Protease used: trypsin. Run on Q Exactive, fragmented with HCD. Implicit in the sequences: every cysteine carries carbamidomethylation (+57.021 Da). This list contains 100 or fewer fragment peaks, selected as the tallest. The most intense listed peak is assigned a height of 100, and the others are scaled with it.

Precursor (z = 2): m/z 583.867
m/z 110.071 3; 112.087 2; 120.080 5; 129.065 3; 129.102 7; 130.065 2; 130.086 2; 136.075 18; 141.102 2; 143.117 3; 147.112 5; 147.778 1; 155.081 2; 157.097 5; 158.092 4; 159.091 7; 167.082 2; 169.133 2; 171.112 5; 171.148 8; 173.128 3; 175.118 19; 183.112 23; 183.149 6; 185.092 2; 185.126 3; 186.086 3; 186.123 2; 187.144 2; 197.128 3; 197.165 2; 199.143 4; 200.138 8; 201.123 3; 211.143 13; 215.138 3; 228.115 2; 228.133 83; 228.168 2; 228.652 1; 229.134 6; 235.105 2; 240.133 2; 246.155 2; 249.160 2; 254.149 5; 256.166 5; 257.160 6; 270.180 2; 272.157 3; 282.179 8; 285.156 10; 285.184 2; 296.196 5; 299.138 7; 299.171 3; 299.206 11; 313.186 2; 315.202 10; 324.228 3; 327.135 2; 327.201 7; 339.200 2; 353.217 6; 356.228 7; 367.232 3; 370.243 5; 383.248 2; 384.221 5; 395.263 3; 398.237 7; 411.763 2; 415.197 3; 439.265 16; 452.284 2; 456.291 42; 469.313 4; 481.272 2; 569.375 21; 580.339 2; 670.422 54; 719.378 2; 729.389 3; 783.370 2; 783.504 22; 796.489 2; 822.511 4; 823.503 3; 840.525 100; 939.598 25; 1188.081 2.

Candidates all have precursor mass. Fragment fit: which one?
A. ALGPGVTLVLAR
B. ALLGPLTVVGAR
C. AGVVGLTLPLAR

The answer is AGVVGLTLPLAR, option C. Matched b and y ions per candidate: 4 for A, 4 for B and 12 for C.

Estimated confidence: 0.99
Peaks accounted for: y8 840.525, b3 228.133, y6 670.422, y4 456.291, y9 939.598, y7 783.504, y5 569.375, y1 175.118, y4-17 439.265, LP internal 211.143, a4 299.206, VV-28 internal 171.148, a3 200.138, PLA internal 282.179, a5 356.228, GV-28 internal 129.102, b4 327.201, LP-28 internal 183.149, GV internal 157.097, GLT-18 internal 254.149, GL internal 171.112, GVV internal 256.166, b5 384.221, y1-17 158.092, VV internal 199.143, y8-18 822.511, LT-18 internal 197.128, LT internal 215.138, GLT internal 272.157, LPLA internal 395.263, b2 129.065, y8-17 823.503, LPL internal 324.228, GL-28 internal 143.117, LA internal 185.126, b7-18 580.339, y7-18^2+ 383.248, GVVG internal 313.186, y8-18^2+ 411.763, VGL internal 270.180, y2 246.155, LT-28 internal 187.144, imm R-17 112.087